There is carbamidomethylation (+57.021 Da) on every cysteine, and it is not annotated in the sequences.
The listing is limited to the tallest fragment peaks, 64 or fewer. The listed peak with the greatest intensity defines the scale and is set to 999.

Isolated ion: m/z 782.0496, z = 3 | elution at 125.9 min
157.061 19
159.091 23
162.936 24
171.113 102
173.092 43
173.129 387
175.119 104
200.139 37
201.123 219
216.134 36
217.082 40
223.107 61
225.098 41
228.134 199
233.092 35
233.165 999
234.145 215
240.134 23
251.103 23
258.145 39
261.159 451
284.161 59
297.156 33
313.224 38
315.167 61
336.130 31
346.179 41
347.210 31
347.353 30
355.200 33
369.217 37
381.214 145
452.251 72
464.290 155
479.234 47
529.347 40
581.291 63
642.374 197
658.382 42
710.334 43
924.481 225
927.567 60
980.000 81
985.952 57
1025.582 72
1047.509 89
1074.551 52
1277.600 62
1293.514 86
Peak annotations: y2 at 234.145; y3 at 381.214; y4 at 452.251; y5 at 581.291; y6 at 710.334; y9 at 1047.509; y11 at 1277.600; y18++ at 985.952; b2 at 261.159; y2-H2O at 216.134; a2 at 233.165; int. IG at 171.113; int. LS-CO at 173.129; int. LS at 201.123; int. DT at 217.082; int. SY-CO at 223.107; int. HS at 225.098; int. IGG at 228.134; int. SY-H2O at 233.092; int. GLS-H2O at 240.134; int. SY at 251.103; int. GLS at 258.145; int. GGLS at 315.167
Sequence: LFIGGLSYDTTEHSLEEAFSK - 90%
Mods: none | Elemental formula: C106H158N24O36 | Calculated mass: 2343.1271 Da | Explained intensity: 68% | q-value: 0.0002 | Observed mass: 2343.127 Da | Order not shown by the fragments: L1-F2, G4-T10, T11-E12, H13-L15, S20-K21

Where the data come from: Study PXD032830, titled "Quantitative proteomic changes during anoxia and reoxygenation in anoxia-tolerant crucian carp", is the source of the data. The sample: organism: Carassius carassius. Digest: trypsin. Tandem mass spectra were obtained on Q Exactive.